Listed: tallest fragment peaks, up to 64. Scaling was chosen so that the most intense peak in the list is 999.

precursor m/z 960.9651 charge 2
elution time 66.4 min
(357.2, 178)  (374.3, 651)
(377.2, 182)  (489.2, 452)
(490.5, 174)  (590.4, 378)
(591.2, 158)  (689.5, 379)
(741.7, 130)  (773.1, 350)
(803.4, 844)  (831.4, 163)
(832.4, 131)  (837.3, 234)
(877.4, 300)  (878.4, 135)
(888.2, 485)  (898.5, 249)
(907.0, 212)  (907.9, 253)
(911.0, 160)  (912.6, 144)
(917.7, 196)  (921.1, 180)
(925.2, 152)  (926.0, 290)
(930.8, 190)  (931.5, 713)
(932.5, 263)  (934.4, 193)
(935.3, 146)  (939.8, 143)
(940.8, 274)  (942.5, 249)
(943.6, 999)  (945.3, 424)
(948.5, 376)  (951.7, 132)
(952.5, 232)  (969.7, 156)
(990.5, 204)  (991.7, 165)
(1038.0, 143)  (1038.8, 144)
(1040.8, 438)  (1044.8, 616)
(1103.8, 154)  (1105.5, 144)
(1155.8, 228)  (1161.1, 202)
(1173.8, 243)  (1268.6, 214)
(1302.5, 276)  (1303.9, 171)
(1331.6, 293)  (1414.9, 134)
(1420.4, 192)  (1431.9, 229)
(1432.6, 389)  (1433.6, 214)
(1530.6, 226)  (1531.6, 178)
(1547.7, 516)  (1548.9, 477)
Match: C(cam)SELEEELKNVTN(deam)NLK
P(correct): 0.95
Modified residues: carbamidomethylation on C1 and deamidation on N13 | Monoisotopic mass: 1919.9146 Da | Intensity explained: 44% | Bond coverage: 10 of 15 | Taxon: Mus musculus | Neutral mass: 1919.916 Da | Order not shown by the fragments: C1-E3, L4-E5, L15-K16
Annotation: 374.3 = y(3) +NLK, 489.2 = y(4) +N(deam), 590.4 = y(5) +T, 689.5 = y(6) +V, 803.4 = y(7) +N, 931.5 = y(8) +K, 1302.5 = y(11) +EEL, 773.1 = y(13)++ +LE, 377.2 = b(3) +C(cam)SE, 877.4 = b(7), 990.5 = b(8) +L, 1331.6 = b(11) +KNV, 1432.6 = b(12) +T, 1547.7 = b(13) +N(deam), 831.4 = b(14)++ +N, 357.2 = y(3)-NH3, 1530.6 = b(13)-NH3, 878.4 = b(7) isotope, 932.5 = y(8) isotope, 1433.6 = b(12) isotope, 1531.6 = b(13)-NH3 isotope, 1548.9 = b(13) isotope

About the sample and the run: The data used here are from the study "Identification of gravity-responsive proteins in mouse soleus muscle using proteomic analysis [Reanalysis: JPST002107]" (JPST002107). The sample is from Mus musculus. Proteolytic enzyme: trypsin. MS2 spectra: CID, acquired on LTQ Orbitrap Elite. Fragment masses are of low resolution, good to about 0.5 m/z.